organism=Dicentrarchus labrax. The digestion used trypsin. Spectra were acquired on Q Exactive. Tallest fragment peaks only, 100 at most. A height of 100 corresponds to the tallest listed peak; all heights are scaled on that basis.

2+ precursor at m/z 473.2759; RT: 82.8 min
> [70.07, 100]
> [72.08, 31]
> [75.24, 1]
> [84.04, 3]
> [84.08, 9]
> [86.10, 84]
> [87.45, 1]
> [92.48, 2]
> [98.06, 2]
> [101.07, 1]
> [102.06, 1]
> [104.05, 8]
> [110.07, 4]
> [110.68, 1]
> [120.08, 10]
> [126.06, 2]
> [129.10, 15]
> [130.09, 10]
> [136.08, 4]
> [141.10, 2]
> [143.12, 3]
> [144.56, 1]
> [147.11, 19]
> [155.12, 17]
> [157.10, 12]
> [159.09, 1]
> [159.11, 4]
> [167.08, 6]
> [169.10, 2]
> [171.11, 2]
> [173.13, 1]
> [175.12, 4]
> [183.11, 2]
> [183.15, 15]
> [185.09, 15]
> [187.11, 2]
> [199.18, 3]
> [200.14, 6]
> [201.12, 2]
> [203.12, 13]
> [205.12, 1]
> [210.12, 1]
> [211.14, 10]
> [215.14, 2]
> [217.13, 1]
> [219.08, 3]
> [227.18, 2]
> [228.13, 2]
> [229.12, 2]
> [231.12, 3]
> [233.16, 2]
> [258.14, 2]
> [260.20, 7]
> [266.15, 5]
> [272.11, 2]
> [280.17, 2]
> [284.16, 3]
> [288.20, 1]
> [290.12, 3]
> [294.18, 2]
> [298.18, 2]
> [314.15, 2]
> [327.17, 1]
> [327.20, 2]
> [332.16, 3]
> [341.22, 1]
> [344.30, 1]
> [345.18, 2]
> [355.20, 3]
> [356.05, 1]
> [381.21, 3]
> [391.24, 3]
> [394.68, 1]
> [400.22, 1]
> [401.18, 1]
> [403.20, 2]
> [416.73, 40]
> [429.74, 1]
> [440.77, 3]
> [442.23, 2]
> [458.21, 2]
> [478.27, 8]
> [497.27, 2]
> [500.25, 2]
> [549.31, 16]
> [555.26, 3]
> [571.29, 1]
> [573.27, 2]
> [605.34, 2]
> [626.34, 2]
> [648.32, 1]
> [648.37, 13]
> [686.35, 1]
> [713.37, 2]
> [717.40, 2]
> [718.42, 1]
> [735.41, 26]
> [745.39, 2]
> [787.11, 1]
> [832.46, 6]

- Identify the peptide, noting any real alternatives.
  LPSVASMLK (99%)

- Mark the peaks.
  70.07 -> imm. P, 86.10 -> imm. L/I, 416.73 -> y8++, 72.08 -> imm. V, 735.41 -> y7, 147.11 -> y1, 549.31 -> y5, 185.09 -> int PS, 129.10 -> y1-H2O, 183.15 -> a2, 648.37 -> y6, 157.10 -> int PS-CO, 211.14 -> b2, 130.09 -> y1-NH3, 84.08 -> imm. K-NH3, 478.27 -> y4, 104.05 -> imm. M, 260.20 -> y2, 832.46 -> y8, 167.08 -> int PS-H2O, 266.15 -> y5-H2O++, 159.11 -> int SV-CO, 355.20 -> int PSVA, 290.12 -> int ASM, 284.16 -> int PSV, 332.16 -> int SML, 143.12 -> int VA-CO, 391.24 -> y3, 219.08 -> int SM, 442.23 -> int PSVAS, 187.11 -> int SV, 717.40 -> y7-H2O, 169.10 -> int SV-H2O, 272.11 -> int ASM-H2O, 280.17 -> b3-H2O, 573.27 -> int PSVASM, 345.18 -> int SVAS, 171.11 -> int VA, 258.14 -> int SVA, 298.18 -> b3, 403.20 -> int ASML, 686.35 -> b7

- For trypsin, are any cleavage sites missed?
  There are none.